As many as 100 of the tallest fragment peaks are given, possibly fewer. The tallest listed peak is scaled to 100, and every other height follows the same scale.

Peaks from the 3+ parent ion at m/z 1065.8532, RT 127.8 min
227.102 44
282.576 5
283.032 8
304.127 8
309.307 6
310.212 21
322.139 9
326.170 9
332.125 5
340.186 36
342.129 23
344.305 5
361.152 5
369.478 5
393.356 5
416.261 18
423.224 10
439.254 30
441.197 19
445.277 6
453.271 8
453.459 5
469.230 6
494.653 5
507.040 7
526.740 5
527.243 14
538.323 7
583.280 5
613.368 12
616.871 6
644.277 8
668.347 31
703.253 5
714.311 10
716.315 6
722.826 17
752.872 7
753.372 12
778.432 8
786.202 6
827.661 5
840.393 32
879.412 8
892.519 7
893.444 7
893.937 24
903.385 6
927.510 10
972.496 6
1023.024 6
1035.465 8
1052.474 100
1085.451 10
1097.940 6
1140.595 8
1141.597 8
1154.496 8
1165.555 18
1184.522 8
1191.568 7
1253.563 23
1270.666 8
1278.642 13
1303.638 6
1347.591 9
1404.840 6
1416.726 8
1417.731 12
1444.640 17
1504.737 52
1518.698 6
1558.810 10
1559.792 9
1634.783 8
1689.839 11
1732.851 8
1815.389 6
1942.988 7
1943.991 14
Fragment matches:
- 416.261: y3
- 668.347: y5
- 840.393: y7
- 1052.474: y9
- 526.740: y9²⁺
- 1165.555: y10
- 583.280: y10²⁺
- 1278.642: y11
- 1504.737: y13
- 752.872: y13²⁺
- 1732.851: y15
- 1942.988: y17
- 322.139: b3
- 1154.496: b10
- 1253.563: b11
- 304.127: b3-H2O
- 310.212: LVP internal
- 326.170: VEP internal
- 340.186: PEI internal
- 361.152: SIC(cam) internal
- 439.254: PIVE internal
- 453.271: PEIL internal
- 469.230: EPEI internal
- 1943.991: y17+i
Top candidate: YASIC(cam)QM(ox)NGLVPIVEPEILPDGDHDLQR
Chance of being right: 0.90
Also possible: none
Modifications: carbamidomethylation on C5 and oxidation on M7 | Molecular formula: C138H219N37O46S2 | From protein: Fructose-bisphosphate aldolase B (aldob, P53447) | Location: 174-201 | Measured neutral mass: 3194.538 Da | Residues whose order the peaks leave open: Y1-S3, I4-L10, P12-I13, V14-E15, P16-E17, P20-D21, G22-D23, H24-D25, L26-R28

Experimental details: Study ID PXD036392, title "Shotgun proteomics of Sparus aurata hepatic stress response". Source organism: Sparus aurata. Experimental condition: material: liver; trial: net handling; time: 45 days. Enzyme used for proteolysis: trypsin. Acquisition instrument: Q Exactive.